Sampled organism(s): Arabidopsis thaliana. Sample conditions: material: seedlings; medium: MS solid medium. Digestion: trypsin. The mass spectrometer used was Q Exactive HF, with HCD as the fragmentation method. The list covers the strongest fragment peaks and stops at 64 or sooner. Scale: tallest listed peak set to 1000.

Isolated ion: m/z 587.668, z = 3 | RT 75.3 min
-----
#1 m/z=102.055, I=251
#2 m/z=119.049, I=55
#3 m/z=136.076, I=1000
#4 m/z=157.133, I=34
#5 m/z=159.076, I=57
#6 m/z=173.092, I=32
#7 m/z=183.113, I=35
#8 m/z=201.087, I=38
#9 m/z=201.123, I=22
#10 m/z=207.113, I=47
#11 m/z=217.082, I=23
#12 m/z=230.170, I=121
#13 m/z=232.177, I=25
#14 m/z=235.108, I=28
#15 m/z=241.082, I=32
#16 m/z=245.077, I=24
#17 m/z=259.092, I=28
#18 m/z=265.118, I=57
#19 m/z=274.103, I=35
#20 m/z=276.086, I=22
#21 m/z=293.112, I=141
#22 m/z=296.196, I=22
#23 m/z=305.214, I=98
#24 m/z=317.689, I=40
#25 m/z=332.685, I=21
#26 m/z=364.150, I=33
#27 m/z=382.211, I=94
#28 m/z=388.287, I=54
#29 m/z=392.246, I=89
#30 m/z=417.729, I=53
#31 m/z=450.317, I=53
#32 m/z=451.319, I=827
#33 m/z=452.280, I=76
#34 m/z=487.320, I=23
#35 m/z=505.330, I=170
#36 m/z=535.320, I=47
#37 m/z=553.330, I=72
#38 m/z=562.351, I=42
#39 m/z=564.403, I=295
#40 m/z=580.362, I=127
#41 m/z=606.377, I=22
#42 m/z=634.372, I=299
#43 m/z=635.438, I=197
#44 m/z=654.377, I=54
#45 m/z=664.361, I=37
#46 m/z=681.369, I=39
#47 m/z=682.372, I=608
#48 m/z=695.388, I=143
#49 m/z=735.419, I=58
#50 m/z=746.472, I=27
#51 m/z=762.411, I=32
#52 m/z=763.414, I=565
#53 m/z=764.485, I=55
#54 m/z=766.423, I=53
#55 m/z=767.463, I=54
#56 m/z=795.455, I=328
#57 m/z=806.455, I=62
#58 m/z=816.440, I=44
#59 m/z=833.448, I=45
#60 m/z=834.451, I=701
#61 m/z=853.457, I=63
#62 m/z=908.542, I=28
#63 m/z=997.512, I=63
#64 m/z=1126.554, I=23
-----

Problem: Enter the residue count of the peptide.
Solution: Its length is 10 residues.

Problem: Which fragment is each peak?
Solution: Imm-Y (136.076), y1 (451.319), b5 (834.451), b4 (763.414), b3 (634.372), y2 (564.403), Imm-E (102.055), y3 (635.438), b2 (505.330), YE internal (293.112), intact tag (305.214), b1 (392.246), b6 (997.512), a5 (806.455), a4 (735.419), YE-CO internal (265.118), y4 (764.485), AY-CO internal (207.113), b5-H2O (816.440), EA internal (201.087), EAY internal (364.150), EE-H2O internal (241.082), EA-CO internal (173.092), EE internal (259.092), AY internal (235.108), y4-H2O (746.472), b7 (1126.554), b2-H2O (487.320), a3 (606.377)

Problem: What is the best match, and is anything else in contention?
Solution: [TMTpro]-SLEEAYEALK[TMTpro], 99%